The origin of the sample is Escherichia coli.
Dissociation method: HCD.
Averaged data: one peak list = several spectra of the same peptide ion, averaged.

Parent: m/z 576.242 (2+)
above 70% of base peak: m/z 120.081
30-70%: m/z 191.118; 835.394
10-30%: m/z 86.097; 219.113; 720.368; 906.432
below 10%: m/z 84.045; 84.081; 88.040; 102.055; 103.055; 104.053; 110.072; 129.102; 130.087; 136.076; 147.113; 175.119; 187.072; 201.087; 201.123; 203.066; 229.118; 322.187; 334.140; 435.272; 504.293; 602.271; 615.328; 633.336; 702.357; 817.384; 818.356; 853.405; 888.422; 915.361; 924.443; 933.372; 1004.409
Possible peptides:
  FADSES(ph)LFR (high)
Formula: C48H71N12O19P; Matched intensity: 87%; Protein match: Formate-dependent phosphoribosylglycinamide formyltransferase (purT, P33221); Protein positions: 134-142; Protein's organism: Escherichia coli; Order taken from the database: S4-E5
Fragment matches: 84.05 -> immonium E-H2O | 86.10 -> immonium L/I | 88.04 -> immonium D | 102.06 -> immonium E | 120.08 -> immonium F | 175.12 -> y1 | 187.07 -> internal AD | 191.12 -> a2 | 203.07 -> internal DS | 219.11 -> b2 | 322.19 -> y2 | 334.14 -> b3 | 435.27 -> y3 | 504.29 -> y4-H3PO4 | 602.27 -> y4 | 633.34 -> y5-H3PO4 | 720.37 -> y6-H3PO4 | 835.39 -> y7-H3PO4 | 906.43 -> y8-H3PO4 | 915.36 -> y7-H2O | 933.37 -> y7 | 1004.41 -> y8